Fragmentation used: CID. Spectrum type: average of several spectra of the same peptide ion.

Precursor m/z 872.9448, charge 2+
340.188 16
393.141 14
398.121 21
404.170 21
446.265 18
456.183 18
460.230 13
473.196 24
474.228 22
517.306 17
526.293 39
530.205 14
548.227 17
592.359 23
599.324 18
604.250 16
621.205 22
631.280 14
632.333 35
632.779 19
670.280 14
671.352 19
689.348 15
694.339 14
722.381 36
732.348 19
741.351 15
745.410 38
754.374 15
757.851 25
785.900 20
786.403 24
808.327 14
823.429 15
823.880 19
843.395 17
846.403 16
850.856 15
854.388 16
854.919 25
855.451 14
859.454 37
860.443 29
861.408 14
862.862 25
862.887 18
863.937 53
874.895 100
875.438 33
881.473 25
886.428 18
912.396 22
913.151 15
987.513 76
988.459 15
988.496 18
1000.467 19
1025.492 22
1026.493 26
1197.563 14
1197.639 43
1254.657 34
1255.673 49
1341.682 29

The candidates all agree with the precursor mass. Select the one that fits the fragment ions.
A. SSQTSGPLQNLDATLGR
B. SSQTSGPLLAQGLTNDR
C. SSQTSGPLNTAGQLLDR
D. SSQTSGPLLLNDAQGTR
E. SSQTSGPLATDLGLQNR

SSQTSGPLQNLDATLGR, candidate A. Looking at matched b and y ions, we get 16 for A, 9 for B, 9 for C, 9 for D and 9 for E.

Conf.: 0.99
Peak annotations:
987.513  y9
863.937  precursor-H2O 2+
1255.673  y12 M+1
1197.639  y11
745.410  y7
859.454  y8
632.333  y6
1254.657  y12
860.443  y8 M+1
1341.682  y13
786.403  y15 2+ M+1
473.196  b5-H2O
404.170  b4
785.900  y15 2+
671.352  y13 2+
1000.467  b10
446.265  y4
599.324  y11 2+
886.428  b9
548.227  b6
517.306  y5
741.351  b8-NH3
530.205  b6-H2O